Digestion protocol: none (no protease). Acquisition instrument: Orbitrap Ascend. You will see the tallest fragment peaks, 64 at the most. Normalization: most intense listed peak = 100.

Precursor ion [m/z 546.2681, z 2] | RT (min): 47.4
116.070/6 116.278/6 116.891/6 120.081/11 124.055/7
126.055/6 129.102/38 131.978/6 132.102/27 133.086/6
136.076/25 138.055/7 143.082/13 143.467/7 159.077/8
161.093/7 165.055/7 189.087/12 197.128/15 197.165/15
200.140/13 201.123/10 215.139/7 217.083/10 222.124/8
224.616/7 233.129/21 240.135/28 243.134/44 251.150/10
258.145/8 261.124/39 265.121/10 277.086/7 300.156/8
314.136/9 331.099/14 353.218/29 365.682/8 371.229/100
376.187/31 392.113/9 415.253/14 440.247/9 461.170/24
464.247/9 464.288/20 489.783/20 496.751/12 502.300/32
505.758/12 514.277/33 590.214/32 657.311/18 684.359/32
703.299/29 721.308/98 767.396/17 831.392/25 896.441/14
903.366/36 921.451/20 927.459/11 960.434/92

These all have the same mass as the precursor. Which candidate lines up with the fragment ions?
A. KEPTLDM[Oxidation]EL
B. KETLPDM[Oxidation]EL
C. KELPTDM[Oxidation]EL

Chosen: C (KELPTDM[Oxidation]EL). Match counts for b and y ions: 5 for A, 5 for B and 7 for C.

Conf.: near certain
Marked peaks: {"y1": 132.102, "int. TD-CO": 189.087, "int. TD": 217.083, "b2-H2O": 240.135, "y2-H2O": 243.134, "b2": 258.145, "int. M[Oxidation]E": 277.086, "int. PTD": 314.136, "b3-H2O": 353.218, "b3": 371.229, "int. DM[Oxidation]E": 392.113, "int. PTDM[Oxidation]": 461.170, "int. PTDM[Oxidation]E": 590.214, "y6-CH4SO": 657.311, "b6": 684.359, "y6-H2O": 703.299, "y6": 721.308, "b7-CH4SO": 767.396, "b7": 831.392, "b8-CH4SO": 896.441, "b8": 960.434}